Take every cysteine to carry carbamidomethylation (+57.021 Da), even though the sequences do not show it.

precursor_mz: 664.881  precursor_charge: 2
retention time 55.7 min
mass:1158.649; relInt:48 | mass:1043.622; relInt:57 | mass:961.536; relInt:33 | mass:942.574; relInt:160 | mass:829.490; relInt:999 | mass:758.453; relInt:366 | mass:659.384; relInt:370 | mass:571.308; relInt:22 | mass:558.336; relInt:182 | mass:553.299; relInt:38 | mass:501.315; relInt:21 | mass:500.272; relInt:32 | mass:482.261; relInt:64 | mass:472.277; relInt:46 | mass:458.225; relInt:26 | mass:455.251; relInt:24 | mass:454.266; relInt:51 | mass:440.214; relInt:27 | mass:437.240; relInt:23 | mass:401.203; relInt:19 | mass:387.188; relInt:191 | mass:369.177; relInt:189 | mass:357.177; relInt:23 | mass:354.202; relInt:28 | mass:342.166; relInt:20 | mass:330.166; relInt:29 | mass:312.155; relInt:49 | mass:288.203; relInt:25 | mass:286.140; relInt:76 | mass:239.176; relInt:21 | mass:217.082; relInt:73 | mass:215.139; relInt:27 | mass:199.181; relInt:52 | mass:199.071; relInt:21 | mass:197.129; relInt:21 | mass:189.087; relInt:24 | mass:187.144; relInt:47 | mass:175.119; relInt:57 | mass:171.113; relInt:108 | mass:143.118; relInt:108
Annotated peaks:
y1: 175.12
y2: 288.20
y4: 501.32
y5: 558.34
y6: 659.38
y7: 758.45
y8: 829.49
y9: 942.57
y10: 1043.62
y11: 1158.65
b2: 171.11
b3: 286.14
b4: 387.19
b5: 500.27
b6: 571.31
b4-H2O: 369.18
b5-H2O: 482.26
b6-H2O: 553.30
a2: 143.12
a5: 472.28
internal TI-CO: 187.14
internal DT-CO: 189.09
internal TI-H2O: 197.13
internal DT-H2O: 199.07
internal TI: 215.14
internal DT: 217.08
internal LDT-H2O: 312.16
internal LDT: 330.17
internal DTIA: 401.20
Ranked matches:
1. GLDTIAVTGNVLR - 99%
Modifications: none | Molecular formula: C57H101N17O19 | Explained intensity: 91% | Bonds covered: 10 of 12 | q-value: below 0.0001 | Order taken from the database: G1-L2, N10-V11

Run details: The study covers Sulfurospirillum multivorans and Sulfurospirillum cavolei NBRC 109482. Experimental condition: material: cells; extract: crude extract, short SDS gel cleanup. The peptides result from digestion with trypsin. Fragmentation was carried out by HCD, with Orbitrap Fusion as the instrument.